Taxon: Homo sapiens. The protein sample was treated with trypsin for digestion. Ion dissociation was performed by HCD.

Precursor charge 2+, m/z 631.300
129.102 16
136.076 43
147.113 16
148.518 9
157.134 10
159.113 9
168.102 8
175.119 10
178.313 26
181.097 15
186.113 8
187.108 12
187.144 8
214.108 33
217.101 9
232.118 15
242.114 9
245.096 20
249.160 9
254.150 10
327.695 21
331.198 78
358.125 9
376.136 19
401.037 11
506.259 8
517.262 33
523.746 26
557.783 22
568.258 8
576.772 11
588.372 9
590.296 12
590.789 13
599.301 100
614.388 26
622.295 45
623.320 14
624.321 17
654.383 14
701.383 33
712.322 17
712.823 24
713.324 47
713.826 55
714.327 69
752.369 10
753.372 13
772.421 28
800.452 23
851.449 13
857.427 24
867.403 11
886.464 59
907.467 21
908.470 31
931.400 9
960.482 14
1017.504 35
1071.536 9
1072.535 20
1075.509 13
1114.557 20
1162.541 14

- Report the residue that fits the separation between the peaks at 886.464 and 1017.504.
  Difference 131.040, in line with methionine (M) (residue mass 131.040).

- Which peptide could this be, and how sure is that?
  M(+15.99)PMNAALGEPSK
Assignment confidence: 0.99

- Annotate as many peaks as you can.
  y1 147.113
y3 331.198
y5 517.262
y7 701.383
y8 772.421
y9 886.464
y10 1017.504
y11 1114.557
y11(2+) 557.783
b2 245.096
b3 376.136
b9 931.400
y1-18 129.102
b2-64 181.097
b3-18 358.125
b6-64 568.258
b9-64 867.403
a2 217.101
precursor-64(2+) 599.301
precursor-18(2+) 622.295

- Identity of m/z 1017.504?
  At m/z 1017.504 the ion is y10, which denotes the last 10 residues (MNAALGEPSK), charge 1+.

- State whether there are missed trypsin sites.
  Count: 0.

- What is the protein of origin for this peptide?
  FRAS1-related extracellular matrix protein 2 (FREM2, Q5SZK8), residues 2104 to 2115.

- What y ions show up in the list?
  y1, y3, y5, y7, y8, y9, y10 and y11.